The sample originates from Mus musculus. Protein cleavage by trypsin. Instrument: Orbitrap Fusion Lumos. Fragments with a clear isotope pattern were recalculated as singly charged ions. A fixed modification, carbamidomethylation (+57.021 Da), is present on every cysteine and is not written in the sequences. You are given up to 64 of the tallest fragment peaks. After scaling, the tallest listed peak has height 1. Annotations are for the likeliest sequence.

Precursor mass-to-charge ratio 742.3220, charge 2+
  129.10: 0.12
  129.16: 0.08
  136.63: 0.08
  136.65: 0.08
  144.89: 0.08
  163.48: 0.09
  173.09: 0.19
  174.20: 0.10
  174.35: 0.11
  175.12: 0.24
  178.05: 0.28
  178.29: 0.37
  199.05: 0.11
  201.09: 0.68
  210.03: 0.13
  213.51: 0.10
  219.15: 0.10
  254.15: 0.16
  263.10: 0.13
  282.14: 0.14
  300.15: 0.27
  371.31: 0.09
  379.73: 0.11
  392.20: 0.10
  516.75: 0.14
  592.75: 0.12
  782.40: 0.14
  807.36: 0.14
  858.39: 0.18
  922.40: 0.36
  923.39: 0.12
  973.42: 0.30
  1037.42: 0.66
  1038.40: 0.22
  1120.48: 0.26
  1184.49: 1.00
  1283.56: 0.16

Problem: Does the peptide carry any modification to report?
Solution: Yes, it has oxidation on M8.

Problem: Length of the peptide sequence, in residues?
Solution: Length: 12 residues.

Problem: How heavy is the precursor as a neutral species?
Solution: First m/z − 1.00728, then × 2: 1482.629 Da.

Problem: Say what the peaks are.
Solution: a2 = 173.09 | y1 = 175.12 | b2 = 201.09 | int(FD) = 263.10 | b3-H2O = 282.14 | b3 = 300.15 | y9^2 = 592.75 | y6 = 807.36 | y7-CH4SO = 858.39 | y7 = 922.40 | y8-CH4SO = 973.42 | y8 = 1037.42 | y9 = 1184.49 | y10 = 1283.56

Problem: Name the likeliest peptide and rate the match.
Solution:
#1 EAVFDDDM[+15.9949]EQLR [99%]

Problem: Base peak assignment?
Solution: The peak at m/z 1184.49 comes from y9, that is, the last 9 residues (FDDDMEQLR), charge 1+.

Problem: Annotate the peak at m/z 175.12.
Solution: That's y1 at m/z 175.12, in other words the last residue (R), charge 1+.

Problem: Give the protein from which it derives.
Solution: CLIP-associating protein 1 (Clasp1, Q80TV8), residues 1280 to 1291.

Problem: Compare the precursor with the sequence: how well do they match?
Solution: Computed m/z 742.3221, giving -0.2 ppm error.